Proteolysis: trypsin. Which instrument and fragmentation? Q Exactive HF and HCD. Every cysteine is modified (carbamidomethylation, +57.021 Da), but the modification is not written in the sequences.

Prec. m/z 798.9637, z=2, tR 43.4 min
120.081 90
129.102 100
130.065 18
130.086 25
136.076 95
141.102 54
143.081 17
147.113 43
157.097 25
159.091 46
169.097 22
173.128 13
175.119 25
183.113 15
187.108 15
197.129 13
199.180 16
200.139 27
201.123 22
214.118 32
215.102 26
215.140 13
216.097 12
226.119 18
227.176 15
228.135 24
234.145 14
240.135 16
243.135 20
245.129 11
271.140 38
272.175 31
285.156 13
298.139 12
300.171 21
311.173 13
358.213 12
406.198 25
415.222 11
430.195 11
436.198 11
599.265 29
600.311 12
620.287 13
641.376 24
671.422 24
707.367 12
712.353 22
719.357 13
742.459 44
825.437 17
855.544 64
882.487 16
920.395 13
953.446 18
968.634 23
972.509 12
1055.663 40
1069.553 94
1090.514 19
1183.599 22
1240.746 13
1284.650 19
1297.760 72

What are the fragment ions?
[(175.119, "y1 +R"), (671.422, "y6"), (742.459, "y7 +A"), (855.544, "y8 +I"), (968.634, "y9 +I"), (1055.663, "y10 +S"), (1240.746, "y12 +GQ"), (1297.760, "y13 +G"), (300.171, "b2 +IW"), (272.175, "a2"), (285.156, "internal GNI"), (159.091, "imm W")]

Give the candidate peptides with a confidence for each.
IWGGQSIIAGNIIVR
Est. probability: 99%